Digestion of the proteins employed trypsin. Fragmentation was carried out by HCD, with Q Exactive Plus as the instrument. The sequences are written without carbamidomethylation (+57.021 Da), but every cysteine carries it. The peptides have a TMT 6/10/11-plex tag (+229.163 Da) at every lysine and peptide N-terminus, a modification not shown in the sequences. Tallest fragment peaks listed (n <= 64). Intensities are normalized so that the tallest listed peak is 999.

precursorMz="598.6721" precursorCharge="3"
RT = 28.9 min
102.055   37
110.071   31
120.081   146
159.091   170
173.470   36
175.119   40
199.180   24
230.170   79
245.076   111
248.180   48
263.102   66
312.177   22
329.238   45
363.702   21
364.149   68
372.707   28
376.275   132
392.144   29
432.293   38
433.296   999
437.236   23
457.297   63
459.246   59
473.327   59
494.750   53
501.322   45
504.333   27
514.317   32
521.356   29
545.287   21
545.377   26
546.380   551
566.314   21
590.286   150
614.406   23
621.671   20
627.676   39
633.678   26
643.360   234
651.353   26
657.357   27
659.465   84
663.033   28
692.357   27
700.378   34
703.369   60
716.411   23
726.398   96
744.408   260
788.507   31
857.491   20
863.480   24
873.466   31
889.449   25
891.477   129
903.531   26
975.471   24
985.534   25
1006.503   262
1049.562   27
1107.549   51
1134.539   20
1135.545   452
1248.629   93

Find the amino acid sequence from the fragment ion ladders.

With m/z 598.6721 and charge 3+, the precursor has a neutral mass of 1792.994 Da.

y-ion ladder, read starting at the C-terminus, from H2O plus a proton (19.018):
y1 376.275: +357.257 = K(+229.16)
y2 433.296: +57.021 = G
y3 546.380: +113.084 = L/I
y4 659.465: +113.085 = L/I
y5 788.507: +129.042 = E
y6 903.531: +115.024 = D
Going from the last y ion to the whole peptide (MH+): 890.47 = a gap, left open

From a start of one proton (1.007), the b ions read from the N-terminal end:
b1 329.238: +328.231 = V with the terminal +229.16
b2 457.297: +128.059 = Q
b3 514.317: +57.020 = G
b4 643.360: +129.043 = E
b5 744.408: +101.048 = T
b6 891.477: +147.069 = F
b7 1006.503: +115.026 = D
b8 1135.545: +129.042 = E
b9 1248.629: +113.084 = L/I
From the final b ion to the whole peptide (MH+ minus water): 527.36 = a gap, left open

The peptide that matches is VQGETFDELIGK, with a calculated mass of 1792.998 Da. These steps cannot tell L from I.

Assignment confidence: firm
Explained peaks: 102.055 E immonium; 120.081 F immonium; 230.170 tag ion; 245.076 internal DE; 263.102 internal FD; 329.238 b1; 364.149 internal TFD; 376.275 y1; 392.144 internal FDE; 433.296 y2; 457.297 b2; 514.317 b3; 546.380 y3; 643.360 b4; 659.465 y4; 716.411 a5; 726.398 b5-H2O; 744.408 b5; 788.507 y5; 863.480 a6; 873.466 b6-H2O; 891.477 b6; 903.531 y6; 1006.503 b7; 1107.549 a8; 1135.545 b8; 1248.629 b9